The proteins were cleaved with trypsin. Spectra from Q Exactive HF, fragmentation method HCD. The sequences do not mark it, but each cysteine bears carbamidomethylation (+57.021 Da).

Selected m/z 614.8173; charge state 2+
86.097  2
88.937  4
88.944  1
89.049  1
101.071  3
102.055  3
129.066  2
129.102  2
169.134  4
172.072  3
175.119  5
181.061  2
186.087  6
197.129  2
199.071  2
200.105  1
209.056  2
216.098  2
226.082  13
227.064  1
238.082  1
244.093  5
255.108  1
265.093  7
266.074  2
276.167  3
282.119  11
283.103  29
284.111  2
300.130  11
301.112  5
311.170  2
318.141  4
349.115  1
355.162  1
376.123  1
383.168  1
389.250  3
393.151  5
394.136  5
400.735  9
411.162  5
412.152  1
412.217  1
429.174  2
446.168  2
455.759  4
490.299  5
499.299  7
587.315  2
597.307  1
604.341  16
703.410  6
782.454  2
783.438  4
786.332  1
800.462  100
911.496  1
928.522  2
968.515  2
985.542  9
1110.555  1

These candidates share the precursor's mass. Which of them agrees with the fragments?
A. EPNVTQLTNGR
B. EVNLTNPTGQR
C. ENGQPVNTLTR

Answer C: ENGQPVNTLTR. Matches (b and y ions) = 1 for A, 1 for B and 13 for C.

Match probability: 0.99
Marked peaks: y7 = 800.46 | b3-H2O = 283.10 | y5 = 604.34 | b2-H2O = 226.08 | internal NGQ = 300.13 | y9 = 985.54 | y7^2 = 400.74 | internal GQ = 186.09 | y6 = 703.41 | b3 = 301.11 | y1 = 175.12 | b2 = 244.09 | y4 = 490.30 | b4-H2O = 411.16 | internal PV-CO = 169.13 | y7-NH3 = 783.44 | y8-H2O^2 = 455.76 | y2 = 276.17 | internal NG = 172.07 | y3 = 389.25 | imm. Q = 101.07 | a1 = 102.06 | y8 = 928.52 | y5-NH3 = 587.32 | imm. L/I = 86.10 | internal PVN = 311.17 | y7-H2O = 782.45 | a2 = 216.10 | y9-NH3 = 968.52 | internal PV = 197.13 | b4 = 429.17 | y8-NH3 = 911.50 | internal PVNT = 412.22 | b2-NH3 = 227.06